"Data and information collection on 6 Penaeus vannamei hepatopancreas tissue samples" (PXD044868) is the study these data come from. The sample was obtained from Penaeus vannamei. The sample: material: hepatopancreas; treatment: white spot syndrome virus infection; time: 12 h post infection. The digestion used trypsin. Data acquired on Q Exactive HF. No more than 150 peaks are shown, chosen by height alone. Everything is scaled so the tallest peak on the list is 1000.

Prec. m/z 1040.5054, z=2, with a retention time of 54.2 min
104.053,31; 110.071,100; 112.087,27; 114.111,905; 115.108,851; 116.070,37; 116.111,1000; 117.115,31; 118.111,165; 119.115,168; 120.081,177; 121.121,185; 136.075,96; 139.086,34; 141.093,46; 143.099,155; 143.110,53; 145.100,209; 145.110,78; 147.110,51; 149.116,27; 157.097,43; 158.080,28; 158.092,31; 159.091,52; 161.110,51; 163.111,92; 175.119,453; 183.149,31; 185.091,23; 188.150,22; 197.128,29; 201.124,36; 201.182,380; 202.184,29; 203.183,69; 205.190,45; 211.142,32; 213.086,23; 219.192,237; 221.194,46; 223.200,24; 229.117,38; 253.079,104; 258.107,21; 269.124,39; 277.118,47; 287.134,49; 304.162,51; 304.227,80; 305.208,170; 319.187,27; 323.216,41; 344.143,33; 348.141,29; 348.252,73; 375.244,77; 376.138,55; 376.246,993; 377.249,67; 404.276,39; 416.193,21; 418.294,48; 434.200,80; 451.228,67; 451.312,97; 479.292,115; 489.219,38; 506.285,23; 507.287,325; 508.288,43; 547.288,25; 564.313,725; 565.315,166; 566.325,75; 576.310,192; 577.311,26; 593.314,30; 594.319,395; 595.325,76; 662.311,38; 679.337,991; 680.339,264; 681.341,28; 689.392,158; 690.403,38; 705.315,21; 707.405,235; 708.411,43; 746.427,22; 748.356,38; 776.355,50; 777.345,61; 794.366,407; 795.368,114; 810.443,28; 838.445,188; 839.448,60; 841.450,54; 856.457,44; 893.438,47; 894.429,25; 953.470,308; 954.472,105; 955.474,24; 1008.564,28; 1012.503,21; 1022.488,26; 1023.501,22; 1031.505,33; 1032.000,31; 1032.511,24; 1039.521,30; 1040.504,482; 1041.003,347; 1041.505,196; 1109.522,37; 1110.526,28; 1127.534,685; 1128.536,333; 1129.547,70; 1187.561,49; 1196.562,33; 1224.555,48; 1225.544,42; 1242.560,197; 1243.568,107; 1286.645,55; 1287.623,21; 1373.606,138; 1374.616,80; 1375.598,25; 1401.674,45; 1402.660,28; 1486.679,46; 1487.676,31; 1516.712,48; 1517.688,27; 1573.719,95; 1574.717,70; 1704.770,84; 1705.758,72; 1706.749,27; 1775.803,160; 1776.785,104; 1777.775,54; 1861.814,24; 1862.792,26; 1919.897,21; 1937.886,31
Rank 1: (+304.21)-AMSIMN(+0.98)SFVN(+0.98)DIFER
ID confidence: 99%
PTMs: an iTRAQ 8-plex tag on the N-terminus, deamidation on N6 and deamidation on N10; Molecular formula: C84[13C]7H142N21[15N]O29S2; Calculated monoisotopic mass: 2078.9960 Da; Error: +0.1 ppm; Bonds covered: 13 of 14; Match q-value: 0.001; Order taken from the database: S7-F8
Fragment assignments: 116.111 reporter ion, 376.246 b1, 679.337 y5, 114.111 reporter ion, 115.108 reporter ion, 564.313 y4, 1127.534 y9, 1040.504 parent^2, 175.119 y1, 794.366 y6, 594.319 b3, 1041.003 parent^2+i, 1128.536 y9+i, 507.287 b2, 953.470 b6, 680.339 y5+i, 707.405 b4, 1242.560 y10, 1041.505 parent^2+2i, 576.310 b3-18, 838.445 b5, 121.121 reporter ion, 119.115 reporter ion, 565.315 y4+i, 118.111 reporter ion, 689.392 b4-18, 1373.606 y11, 479.292 a2, 795.368 y6+i, 1243.568 y10+i, 954.472 b6+i, 1573.719 y13, 1704.770 y14, 434.200 y3-17, 1374.616 y11+i, 595.325 b3+i, 566.325 a3, 348.252 a1, 1129.547 y9+2i, 1574.717 y13+i, 451.228 y3, 377.249 b1+i, 777.345 y6-17, 839.448 b5+i, 1286.645 b9, 304.162 y2, 776.355 y6-18, 287.134 y2-17, 1187.561 b8, 1224.555 y10-18, 1516.712 b11, 277.118 int FE, 893.438 y7, 1486.679 y12, 1401.674 b10, 508.288 b2+i, 708.411 b4+i, 229.117 int DI, 662.311 y5-17, 1109.522 y9-18, 201.124 int SI, 1031.505 parent-18^2, 344.143 int N(+0.98)DI, 1032.000 parent-18^2+i, 1487.676 y12+i, 117.115 reporter ion, 158.092 y1-17, 104.053 immonium M, 1110.526 y9-18+i, 681.341 y5+2i, 112.087 immonium R-17, 1022.488 b7-18, 577.311 b3-18+i, 547.288 y4-17, 955.474 b6+2i